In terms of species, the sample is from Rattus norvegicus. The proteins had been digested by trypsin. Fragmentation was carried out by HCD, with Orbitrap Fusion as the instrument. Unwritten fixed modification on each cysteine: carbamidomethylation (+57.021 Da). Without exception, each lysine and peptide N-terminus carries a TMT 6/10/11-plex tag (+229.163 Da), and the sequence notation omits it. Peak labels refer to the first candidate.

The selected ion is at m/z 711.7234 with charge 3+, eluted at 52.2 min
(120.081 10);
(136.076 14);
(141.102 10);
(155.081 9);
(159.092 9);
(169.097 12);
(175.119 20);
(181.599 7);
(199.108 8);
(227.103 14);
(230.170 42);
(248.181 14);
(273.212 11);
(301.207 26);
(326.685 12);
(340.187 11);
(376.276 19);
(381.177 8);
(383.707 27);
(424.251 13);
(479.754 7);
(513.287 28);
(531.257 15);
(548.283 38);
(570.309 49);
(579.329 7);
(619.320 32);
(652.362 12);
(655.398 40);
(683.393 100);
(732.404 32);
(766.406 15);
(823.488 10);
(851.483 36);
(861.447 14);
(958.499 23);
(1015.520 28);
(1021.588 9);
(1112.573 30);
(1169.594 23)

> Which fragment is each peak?
120.08: imm F, 141.10: internal PA-28, 155.08: internal GP, 169.10: internal PA, 175.12: y1, 199.11: internal PE-28, 227.10: internal PE, 230.17: cleaved tag, 273.21: a1, 301.21: b1, 340.19: internal PEL, 381.18: internal PGPE, 479.75: y8(2+), 513.29: b3, 531.26: y4-17, 548.28: y4, 570.31: b4, 619.32: y5, 655.40: a5, 683.39: b5, 732.40: y6, 823.49: a7, 851.48: b7, 861.45: y7, 958.50: y8, 1015.52: y9, 1021.59: b9, 1112.57: y10, 1169.59: y11

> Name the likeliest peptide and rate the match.
1. APDGLPALGPGPELAPFER - high, 99%